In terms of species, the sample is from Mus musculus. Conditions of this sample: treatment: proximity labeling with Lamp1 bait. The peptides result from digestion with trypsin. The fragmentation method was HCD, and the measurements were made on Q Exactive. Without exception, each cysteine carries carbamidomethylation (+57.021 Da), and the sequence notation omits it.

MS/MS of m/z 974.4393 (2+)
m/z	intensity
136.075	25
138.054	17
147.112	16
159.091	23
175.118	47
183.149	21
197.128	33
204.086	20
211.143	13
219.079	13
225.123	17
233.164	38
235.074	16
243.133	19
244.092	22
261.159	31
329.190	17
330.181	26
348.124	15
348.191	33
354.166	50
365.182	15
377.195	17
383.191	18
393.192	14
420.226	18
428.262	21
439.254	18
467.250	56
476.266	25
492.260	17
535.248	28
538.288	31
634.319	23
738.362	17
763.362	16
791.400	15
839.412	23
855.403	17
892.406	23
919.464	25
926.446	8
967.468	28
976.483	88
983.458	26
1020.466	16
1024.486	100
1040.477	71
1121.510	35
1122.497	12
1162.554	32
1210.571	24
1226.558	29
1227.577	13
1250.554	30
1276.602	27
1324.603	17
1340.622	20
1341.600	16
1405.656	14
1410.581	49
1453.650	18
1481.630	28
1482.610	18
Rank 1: LFSM(ox)ENWGGATFDVAMR, probability 70%
Neutral mass: 1946.864 Da
Peaks accounted for:
| m/z | ion |
|---|---|
| 159.091 | immonium W |
| 175.118 | y1 |
| 233.164 | a2 |
| 261.159 | b2 |
| 330.181 | b3-H2O |
| 348.191 | b3 |
| 377.195 | y3 |
| 476.266 | y4 |
| 738.362 | y6 |
| 839.412 | y7 |
| 967.468 | y9 |
| 1024.486 | y10 |
| 1210.571 | y11 |
| 1324.603 | y12 |
| 1453.650 | y13 |